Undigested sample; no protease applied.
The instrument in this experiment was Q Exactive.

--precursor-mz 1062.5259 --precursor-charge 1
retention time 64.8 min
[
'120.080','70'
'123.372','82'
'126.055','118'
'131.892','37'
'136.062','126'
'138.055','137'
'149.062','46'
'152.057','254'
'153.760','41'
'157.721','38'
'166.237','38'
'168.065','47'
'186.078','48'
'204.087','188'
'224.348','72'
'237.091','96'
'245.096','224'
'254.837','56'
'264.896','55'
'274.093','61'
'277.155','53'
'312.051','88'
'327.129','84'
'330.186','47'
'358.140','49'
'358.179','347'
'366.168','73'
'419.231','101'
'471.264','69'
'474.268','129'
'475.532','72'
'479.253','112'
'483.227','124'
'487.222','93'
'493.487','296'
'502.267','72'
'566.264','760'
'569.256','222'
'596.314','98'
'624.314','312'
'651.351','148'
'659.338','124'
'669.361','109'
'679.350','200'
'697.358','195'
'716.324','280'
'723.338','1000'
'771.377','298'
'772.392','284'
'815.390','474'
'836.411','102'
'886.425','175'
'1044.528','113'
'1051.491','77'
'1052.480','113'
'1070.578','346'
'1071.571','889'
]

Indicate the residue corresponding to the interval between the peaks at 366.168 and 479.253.
The separation is 113.085, consistent with leucine or isoleucine (L/I) at residue mass 113.084.

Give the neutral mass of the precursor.
Neutral mass: 1061.519 Da; formula: (m/z − 1.00728) × 1.

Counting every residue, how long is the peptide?
Residues: 9.

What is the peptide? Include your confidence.
EPLPM[+15.9949]LPSY
Certainty: 99%

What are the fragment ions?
{"int. LPM[+15.9949]": 358.179, "y3": 366.168, "b4-H2O": 419.231, "int. LPM[+15.9949]L": 471.264, "y4": 479.253, "b5-H2O": 566.264, "y6-CH4SO": 659.338, "a6": 669.361, "b6-H2O": 679.350, "b6": 697.358, "y6": 723.338, "y7": 836.411}